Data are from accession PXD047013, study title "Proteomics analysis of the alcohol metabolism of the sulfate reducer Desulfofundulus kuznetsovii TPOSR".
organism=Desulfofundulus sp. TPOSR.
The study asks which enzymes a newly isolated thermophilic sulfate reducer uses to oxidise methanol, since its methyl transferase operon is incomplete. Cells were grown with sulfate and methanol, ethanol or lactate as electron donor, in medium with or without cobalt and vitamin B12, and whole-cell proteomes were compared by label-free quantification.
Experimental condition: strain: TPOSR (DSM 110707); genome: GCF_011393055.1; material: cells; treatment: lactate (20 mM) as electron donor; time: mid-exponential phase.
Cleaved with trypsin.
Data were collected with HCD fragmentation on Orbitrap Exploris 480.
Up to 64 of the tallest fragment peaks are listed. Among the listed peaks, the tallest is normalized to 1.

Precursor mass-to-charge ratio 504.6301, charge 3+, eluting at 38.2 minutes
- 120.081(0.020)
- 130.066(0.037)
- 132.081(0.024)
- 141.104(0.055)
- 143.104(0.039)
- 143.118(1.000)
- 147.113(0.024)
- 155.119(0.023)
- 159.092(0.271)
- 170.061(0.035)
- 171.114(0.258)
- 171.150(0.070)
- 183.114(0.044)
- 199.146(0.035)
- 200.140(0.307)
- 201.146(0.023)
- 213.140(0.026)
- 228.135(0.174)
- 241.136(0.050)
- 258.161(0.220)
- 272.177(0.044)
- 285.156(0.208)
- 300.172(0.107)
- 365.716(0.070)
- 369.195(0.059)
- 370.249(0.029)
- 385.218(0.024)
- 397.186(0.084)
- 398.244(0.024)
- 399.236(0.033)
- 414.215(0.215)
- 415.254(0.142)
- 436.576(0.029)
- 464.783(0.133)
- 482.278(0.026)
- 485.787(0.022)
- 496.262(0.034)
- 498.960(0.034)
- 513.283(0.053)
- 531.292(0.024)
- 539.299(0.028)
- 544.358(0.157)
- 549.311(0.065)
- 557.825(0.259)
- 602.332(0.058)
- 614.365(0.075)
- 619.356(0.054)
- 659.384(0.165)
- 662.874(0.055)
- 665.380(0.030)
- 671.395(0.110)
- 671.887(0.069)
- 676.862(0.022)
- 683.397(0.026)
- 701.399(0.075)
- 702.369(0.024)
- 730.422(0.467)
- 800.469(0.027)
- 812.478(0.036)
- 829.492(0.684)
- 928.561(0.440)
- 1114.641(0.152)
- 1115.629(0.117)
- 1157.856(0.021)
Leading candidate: GLNLWVVADQLRK
Confidence: 0.99
Modifications: none
Chemical formula: C69H114N20O18
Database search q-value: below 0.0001
Protein: Aspartate-semialdehyde dehydrogenase (asd, A0A1M6B6U7)
Protein positions: 303-315
Neutral mass: 1510.868 Da
Stretches of unproven order: G1-L2, Q10-R12
Matched peaks: y1 147.113, y4 544.358, y5 659.384, y6 730.422, y6++ 365.716, y7 829.492, y7++ 415.254, y8 928.561, y8++ 464.783, y9 1114.641, y9++ 557.825, y10++ 614.365, y11++ 671.395, b2 171.114, b3 285.156, b4 398.244, b6 683.397, y3-NH3++ 200.140, y9-NH3++ 549.311, y11-NH3++ 662.874, b6-H2O 665.380, a2 143.118, a4 370.249, prec-NH3+++ 498.960, internal-VV-CO 171.150, internal-VV 199.146, internal-LN 228.135, internal-LW-CO 272.177, internal-LW 300.172, internal-NLW 414.215, internal-NLWV 513.283, W immonium 159.092